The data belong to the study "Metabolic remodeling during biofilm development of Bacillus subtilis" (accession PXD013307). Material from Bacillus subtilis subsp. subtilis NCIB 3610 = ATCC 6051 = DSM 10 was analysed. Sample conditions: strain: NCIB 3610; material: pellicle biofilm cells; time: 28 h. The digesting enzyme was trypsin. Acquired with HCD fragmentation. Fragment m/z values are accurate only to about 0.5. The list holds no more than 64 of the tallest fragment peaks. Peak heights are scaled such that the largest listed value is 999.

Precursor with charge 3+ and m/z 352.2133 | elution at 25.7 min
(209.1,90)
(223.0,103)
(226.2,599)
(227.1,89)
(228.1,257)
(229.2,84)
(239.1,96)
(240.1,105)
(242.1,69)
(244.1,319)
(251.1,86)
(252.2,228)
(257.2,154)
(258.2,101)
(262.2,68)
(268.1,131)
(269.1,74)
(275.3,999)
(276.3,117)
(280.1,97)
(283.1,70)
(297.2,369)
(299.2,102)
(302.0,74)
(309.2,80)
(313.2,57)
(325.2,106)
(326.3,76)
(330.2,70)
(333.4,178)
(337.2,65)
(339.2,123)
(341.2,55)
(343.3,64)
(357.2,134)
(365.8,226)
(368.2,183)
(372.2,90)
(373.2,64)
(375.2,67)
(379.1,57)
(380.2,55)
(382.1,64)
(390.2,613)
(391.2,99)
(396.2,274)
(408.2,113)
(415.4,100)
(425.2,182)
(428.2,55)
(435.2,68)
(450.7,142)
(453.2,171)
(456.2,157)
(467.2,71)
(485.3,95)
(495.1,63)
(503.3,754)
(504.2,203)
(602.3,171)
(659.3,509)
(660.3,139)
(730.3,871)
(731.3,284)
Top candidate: GPAVAGVLDKK
Confidence: 0.99
Monoisotopic mass: 1053.6182 Da; Mass error: -0.2 ppm; Explained intensity: 67%; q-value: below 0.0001; Protein: Toxin YwqJ (ywqJ, P96722); Residues: 480-490; Precursor neutral mass: 1053.618 Da
Annotation: 275.3 [y2+] | 730.3 [y7+] | 503.3 [y4+] | 390.2 [y3+] | 226.2 [b3+] | 659.3 [y6+] | 297.2 [a4+] | 244.1 [y7+++] | 731.3 [y7+ M+1] | 396.2 [b5+] | 365.8 [y7++] | 504.2 [y4+ M+1] | 333.4 [b8++ or y10+++] | 453.2 [b6+] | 602.3 [y5+] | 257.2 [y2-H2O+] | 450.7 [y9++] | 660.3 [y6+ M+1] | 325.2 [b4+] | 415.4 [y8++] | 391.2 [y3+ M+1] | 485.3 [y4-H2O+] | 372.2 [y3-H2O+] | 330.2 [y6++] | 435.2 [b6-H2O+]